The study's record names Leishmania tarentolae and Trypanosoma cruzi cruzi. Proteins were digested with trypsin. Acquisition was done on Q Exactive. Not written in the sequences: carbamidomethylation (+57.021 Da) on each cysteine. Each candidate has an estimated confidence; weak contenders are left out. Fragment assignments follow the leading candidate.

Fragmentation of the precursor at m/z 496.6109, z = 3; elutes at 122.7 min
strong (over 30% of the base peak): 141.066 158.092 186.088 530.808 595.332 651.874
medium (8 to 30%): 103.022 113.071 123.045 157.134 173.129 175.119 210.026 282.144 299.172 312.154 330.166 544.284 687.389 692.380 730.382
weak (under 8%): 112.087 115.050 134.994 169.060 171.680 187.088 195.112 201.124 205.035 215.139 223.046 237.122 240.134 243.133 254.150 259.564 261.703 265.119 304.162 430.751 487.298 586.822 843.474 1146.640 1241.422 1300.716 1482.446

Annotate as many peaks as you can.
{"175.119": "y(1) +R", "304.162": "y(2) +E", "430.751": "y(7) 2+", "487.298": "y(8) 2+ +L", "530.808": "y(9) 2+ +S", "595.332": "y(10) 2+ +E", "651.874": "y(11) 2+ +L", "687.389": "y(12) 2+ +A", "186.088": "b(2) +NA", "299.172": "b(3) +L", "544.284": "y(4)-NH3", "730.382": "y(6)-NH3", "843.474": "y(7)-NH3", "586.822": "y(10)-NH3 2+", "169.060": "b(2)-NH3", "282.144": "b(3)-NH3", "158.092": "a(2)", "173.129": "SL-CO internal", "201.124": "SL internal", "215.139": "LE-CO internal", "243.133": "LE internal", "312.154": "LES-H2O internal", "330.166": "LES internal", "112.087": "R-NH3 immonium"}

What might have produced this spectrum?
NALESLLSVTRER, 99%

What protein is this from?
Pentacotripeptide-repeat region of PRORP domain-containing protein (LtaPh_2904451, A0A640KL19, Leishmania tarentolae), residues 447 to 459.